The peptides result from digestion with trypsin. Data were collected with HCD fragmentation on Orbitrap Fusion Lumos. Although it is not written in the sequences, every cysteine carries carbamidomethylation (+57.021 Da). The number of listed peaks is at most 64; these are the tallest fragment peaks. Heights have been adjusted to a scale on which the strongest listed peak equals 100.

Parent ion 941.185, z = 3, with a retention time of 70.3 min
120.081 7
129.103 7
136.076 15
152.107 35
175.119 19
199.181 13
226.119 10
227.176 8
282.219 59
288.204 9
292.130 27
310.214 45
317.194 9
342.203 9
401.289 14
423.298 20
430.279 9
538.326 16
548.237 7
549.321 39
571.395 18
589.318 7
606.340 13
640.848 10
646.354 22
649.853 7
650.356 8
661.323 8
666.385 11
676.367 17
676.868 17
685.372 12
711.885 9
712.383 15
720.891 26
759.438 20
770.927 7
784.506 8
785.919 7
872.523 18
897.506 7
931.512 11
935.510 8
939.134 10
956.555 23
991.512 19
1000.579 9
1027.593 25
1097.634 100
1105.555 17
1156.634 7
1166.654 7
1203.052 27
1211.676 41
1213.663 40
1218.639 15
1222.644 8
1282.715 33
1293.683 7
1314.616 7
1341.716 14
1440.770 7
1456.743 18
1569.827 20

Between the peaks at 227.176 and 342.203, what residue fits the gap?
The two peaks differ by 115.027; this matches aspartate (D), residue mass 115.027.

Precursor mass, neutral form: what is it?
Neutral mass = 3 × (m/z − 1.00728) = 2820.533 Da.

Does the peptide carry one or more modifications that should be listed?
Modifications to report: none.

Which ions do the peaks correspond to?
175.119: y1 +R, 317.194: y3 +AA, 430.279: y4 +I, 646.354: y6 +TD, 759.438: y7 +I, 872.523: y8 +L, 1000.579: y9 +Q, 1282.715: y12 +ANP, 227.176: b2 +LL, 342.203: b3 +D, 897.506: b9, 1211.676: b12 +TVN, 606.340: b12^2+, 649.853: b13^2+ +S, 685.372: b14^2+ +A, 1440.770: b15 +A, 720.891: b15^2+, 640.848: b13-18^2+, 676.367: b14-18^2+, 711.885: b15-18^2+, 712.383: b15-17^2+, 199.181: a2, 935.510: prec-17^3+, 226.119: int PQ, 650.356: b13^2+ isotope, 676.868: b14-18^2+ isotope

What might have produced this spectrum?
LLDAGADKITVNSAAVANPQLITDIAAR (0.99)
Further peaks fit a co-eluting peptide: IDGEFVINPTFEQLEK, charge 2, m/z 939.98; its peaks: 661.323: b6, 991.512: y8, 1105.555: y9, 1218.639: y10